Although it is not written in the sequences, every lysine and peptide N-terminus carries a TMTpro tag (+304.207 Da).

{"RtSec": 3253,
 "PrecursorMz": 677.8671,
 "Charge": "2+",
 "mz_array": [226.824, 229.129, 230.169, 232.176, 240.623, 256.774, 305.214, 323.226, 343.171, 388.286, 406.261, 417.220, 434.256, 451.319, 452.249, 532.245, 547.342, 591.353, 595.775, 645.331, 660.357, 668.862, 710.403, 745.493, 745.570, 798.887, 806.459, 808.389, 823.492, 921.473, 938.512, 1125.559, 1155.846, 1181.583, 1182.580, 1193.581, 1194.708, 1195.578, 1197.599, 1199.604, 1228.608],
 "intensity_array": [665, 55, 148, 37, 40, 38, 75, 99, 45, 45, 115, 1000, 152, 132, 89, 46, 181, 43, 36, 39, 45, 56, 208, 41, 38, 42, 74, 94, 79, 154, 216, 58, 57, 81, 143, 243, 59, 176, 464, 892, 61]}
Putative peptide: ELYLDGNAR (confident, 99%)
PTMs: only the fixed ones | Theoretical neutral mass: 1353.7213 Da | Precursor mass error: -1.2 ppm | Share of listed intensity explained: 40% | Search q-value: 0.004 | Termini: one end was not made by the enzyme | Order not fixed by the main ion series: G6-R9
What each peak is: {"y4": 417.220, "b5": 938.512, "b3": 710.403, "b2": 547.342, "y8": 921.473, "b1": 434.256, "a1": 406.261, "y7": 808.389, "b4": 823.492, "intact tag": 305.214, "precursor-18(2+)": 668.862, "y2-17": 229.129, "y5": 532.245, "y3-17": 343.171, "y6": 645.331}

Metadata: Digestion: trypsin. Instrument used: Orbitrap Fusion Lumos.